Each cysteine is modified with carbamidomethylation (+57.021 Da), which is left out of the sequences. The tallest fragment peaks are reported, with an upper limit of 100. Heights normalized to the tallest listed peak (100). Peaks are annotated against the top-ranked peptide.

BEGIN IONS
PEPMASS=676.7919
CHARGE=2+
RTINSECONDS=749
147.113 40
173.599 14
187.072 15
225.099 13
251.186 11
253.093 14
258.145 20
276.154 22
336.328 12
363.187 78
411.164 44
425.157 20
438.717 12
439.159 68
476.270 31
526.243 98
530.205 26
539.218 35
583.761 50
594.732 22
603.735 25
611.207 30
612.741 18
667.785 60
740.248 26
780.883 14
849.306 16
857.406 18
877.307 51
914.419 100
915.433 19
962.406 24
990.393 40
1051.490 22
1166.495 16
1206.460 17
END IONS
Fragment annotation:
y(1) 147.113
b(2) 187.072
internal DH-CO 225.099
internal DH 253.093
y(2)-H2O 258.145
y(2) 276.154
y(3) 363.187
a(4) 411.164
b(4) 439.159
y(4) 476.270
y(9)++ 526.243
b(10)-H2O++ 530.205
b(10)++ 539.218
y(10)++ 583.761
b(11)-H2O++ 594.732
b(11)++ 603.735
b(6) 611.207
p-H2O++ 667.785
b(7) 740.248
a(8) 849.306
y(7) 857.406
b(8) 877.307
y(8) 914.419
b(9) 990.393
y(9) 1051.490
y(10) 1166.495
b(11) 1206.460
Suggested sequence: GEDHGDEHLSEK (99%)
Mods: none
Precursor mass error: +3.8 ppm
Matched intensity: 88%
Taxon: Ramazzottius varieornatus
Measured neutral mass: 1351.569 Da
Stretches of unproven order: G1-E2

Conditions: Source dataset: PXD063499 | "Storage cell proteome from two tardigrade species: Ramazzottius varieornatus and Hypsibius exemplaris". Species listed for the study: Ramazzottius varieornatus and Hypsibius exemplaris. Conditions of this sample: material: storage cells; treatment: starved 48 h. enzyme=trypsin. Fragmentation: HCD; instrument: Orbitrap Exploris 480.